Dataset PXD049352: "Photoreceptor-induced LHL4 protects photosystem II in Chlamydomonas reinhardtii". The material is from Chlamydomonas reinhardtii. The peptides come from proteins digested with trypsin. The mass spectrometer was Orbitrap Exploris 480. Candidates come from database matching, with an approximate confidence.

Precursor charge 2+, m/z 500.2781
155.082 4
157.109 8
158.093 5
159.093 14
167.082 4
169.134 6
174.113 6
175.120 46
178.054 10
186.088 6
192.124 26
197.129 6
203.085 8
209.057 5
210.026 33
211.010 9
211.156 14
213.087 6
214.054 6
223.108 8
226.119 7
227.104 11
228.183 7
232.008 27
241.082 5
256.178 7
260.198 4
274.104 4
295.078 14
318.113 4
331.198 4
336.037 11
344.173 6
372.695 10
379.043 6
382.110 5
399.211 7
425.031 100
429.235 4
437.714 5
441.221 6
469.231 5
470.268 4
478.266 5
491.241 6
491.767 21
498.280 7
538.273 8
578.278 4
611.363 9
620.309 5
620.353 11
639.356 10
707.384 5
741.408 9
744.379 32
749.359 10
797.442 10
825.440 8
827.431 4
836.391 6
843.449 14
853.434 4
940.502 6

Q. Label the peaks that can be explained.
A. 175.120: y1, 744.379: y6, 372.695: y6++, 843.449: y7, 256.178: b2, 639.356: b6, 825.440: b7, 157.109: y1-H2O, 158.093: y1-NH3, 344.173: y2-NH3, 228.183: a2, 611.363: a6, 797.442: a7, 491.767: precursor-NH3++, 159.093: Imm-W

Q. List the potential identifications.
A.
  RVPQGTWR | 98%

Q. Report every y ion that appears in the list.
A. y1, y6 and y7.

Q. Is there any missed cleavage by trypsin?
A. 1 found, after R1.

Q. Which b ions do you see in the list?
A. b2, b6 and b7.